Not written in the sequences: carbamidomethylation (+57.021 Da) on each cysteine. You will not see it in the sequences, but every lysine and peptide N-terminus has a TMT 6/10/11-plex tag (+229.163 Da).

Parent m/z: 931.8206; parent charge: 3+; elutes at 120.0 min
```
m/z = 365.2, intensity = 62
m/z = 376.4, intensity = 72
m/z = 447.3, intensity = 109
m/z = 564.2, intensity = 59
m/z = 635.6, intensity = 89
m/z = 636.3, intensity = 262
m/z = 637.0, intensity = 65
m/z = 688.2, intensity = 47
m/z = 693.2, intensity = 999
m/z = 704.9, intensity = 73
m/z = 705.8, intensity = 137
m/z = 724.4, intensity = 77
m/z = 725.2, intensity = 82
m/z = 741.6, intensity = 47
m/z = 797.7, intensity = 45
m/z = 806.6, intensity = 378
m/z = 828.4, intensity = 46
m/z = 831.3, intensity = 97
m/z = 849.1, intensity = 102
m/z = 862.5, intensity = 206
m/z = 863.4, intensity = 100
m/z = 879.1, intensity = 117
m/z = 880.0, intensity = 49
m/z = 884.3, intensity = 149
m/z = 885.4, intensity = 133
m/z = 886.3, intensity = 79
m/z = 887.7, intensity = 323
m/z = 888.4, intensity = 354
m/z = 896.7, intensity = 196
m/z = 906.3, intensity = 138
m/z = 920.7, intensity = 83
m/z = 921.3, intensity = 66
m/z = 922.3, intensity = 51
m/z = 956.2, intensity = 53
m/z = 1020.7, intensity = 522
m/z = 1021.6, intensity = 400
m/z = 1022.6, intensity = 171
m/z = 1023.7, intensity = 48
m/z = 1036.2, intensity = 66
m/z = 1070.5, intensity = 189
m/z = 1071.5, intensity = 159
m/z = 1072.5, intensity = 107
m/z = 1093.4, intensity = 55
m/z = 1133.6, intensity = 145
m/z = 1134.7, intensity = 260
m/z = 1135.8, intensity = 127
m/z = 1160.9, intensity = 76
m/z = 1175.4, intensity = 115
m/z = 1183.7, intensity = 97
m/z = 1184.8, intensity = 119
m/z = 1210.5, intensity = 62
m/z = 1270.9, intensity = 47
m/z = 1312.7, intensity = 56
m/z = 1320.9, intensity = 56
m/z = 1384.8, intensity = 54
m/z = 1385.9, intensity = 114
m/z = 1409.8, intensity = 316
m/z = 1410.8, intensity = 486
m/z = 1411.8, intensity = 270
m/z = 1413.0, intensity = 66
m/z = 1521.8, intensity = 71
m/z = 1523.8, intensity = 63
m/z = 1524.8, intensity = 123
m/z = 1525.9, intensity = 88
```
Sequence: YAQTIVDIHNPELWCNYAK
ID confidence: 99%
Modifications: only the fixed ones; Elemental formula: C122[13C]8H195N29[15N]2O35S; Calculated monoisotopic mass: 2792.4362 Da; Precursor error: +1.4 ppm; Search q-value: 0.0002; Protein: RRM domain-containing protein (PAPYR_166, A0ABQ8V1I8); Protein positions: 29-47; Organism: Paratrimastix pyriformis
Matched peaks:
```
m/z = 365.2, intensity = 62, ann = a1
m/z = 376.4, intensity = 72, ann = y1
m/z = 447.3, intensity = 109, ann = y2
m/z = 564.2, intensity = 59, ann = a3
m/z = 635.6, intensity = 89, ann = ?
m/z = 636.3, intensity = 262, ann = b9++
m/z = 637.0, intensity = 65, ann = ?
m/z = 688.2, intensity = 47, ann = ?
m/z = 693.2, intensity = 999, ann = b10++ or b4
m/z = 704.9, intensity = 73, ann = ?
m/z = 705.8, intensity = 137, ann = y9++
m/z = 724.4, intensity = 77, ann = y4
m/z = 725.2, intensity = 82, ann = ?
m/z = 741.6, intensity = 47, ann = b11++
m/z = 797.7, intensity = 45, ann = ?
m/z = 806.6, intensity = 378, ann = ?
m/z = 828.4, intensity = 46, ann = ?
m/z = 831.3, intensity = 97, ann = y11++
m/z = 849.1, intensity = 102, ann = ?
m/z = 862.5, intensity = 206, ann = b13++
m/z = 863.4, intensity = 100, ann = ?
m/z = 879.1, intensity = 117, ann = ?
m/z = 880.0, intensity = 49, ann = ?
m/z = 884.3, intensity = 149, ann = y5
m/z = 885.4, intensity = 133, ann = ?
m/z = 886.3, intensity = 79, ann = ?
m/z = 887.7, intensity = 323, ann = y12++
m/z = 888.4, intensity = 354, ann = b6-NH3
m/z = 896.7, intensity = 196, ann = ?
m/z = 906.3, intensity = 138, ann = ?
m/z = 920.7, intensity = 83, ann = ?
m/z = 921.3, intensity = 66, ann = ?
m/z = 922.3, intensity = 51, ann = ?
m/z = 956.2, intensity = 53, ann = ?
m/z = 1020.7, intensity = 522, ann = b7
m/z = 1021.6, intensity = 400, ann = b7 isotope
m/z = 1022.6, intensity = 171, ann = ?
m/z = 1023.7, intensity = 48, ann = ?
m/z = 1036.2, intensity = 66, ann = ?
m/z = 1070.5, intensity = 189, ann = y6
m/z = 1071.5, intensity = 159, ann = y6 isotope
m/z = 1072.5, intensity = 107, ann = ?
m/z = 1093.4, intensity = 55, ann = ?
m/z = 1133.6, intensity = 145, ann = b8
m/z = 1134.7, intensity = 260, ann = ?
m/z = 1135.8, intensity = 127, ann = ?
m/z = 1160.9, intensity = 76, ann = ?
m/z = 1175.4, intensity = 115, ann = ?
m/z = 1183.7, intensity = 97, ann = y7
m/z = 1184.8, intensity = 119, ann = ?
m/z = 1210.5, intensity = 62, ann = ?
m/z = 1270.9, intensity = 47, ann = b9
m/z = 1312.7, intensity = 56, ann = y8
m/z = 1320.9, intensity = 56, ann = ?
m/z = 1384.8, intensity = 54, ann = b10
m/z = 1385.9, intensity = 114, ann = ?
m/z = 1409.8, intensity = 316, ann = y9
m/z = 1410.8, intensity = 486, ann = ?
m/z = 1411.8, intensity = 270, ann = ?
m/z = 1413.0, intensity = 66, ann = ?
m/z = 1521.8, intensity = 71, ann = ?
m/z = 1523.8, intensity = 63, ann = y10
m/z = 1524.8, intensity = 123, ann = ?
m/z = 1525.9, intensity = 88, ann = ?
```

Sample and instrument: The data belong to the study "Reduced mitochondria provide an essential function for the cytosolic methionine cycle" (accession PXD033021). This one is from Paratrimastix pyriformis. Conditions of this sample: material: cells; tmt channels: differential centrifugation subcellular fractions (LOPIT). Peptides were generated by digestion with trypsin. Setup: Orbitrap Fusion, CID. Fragment tolerance: 0.5 m/z.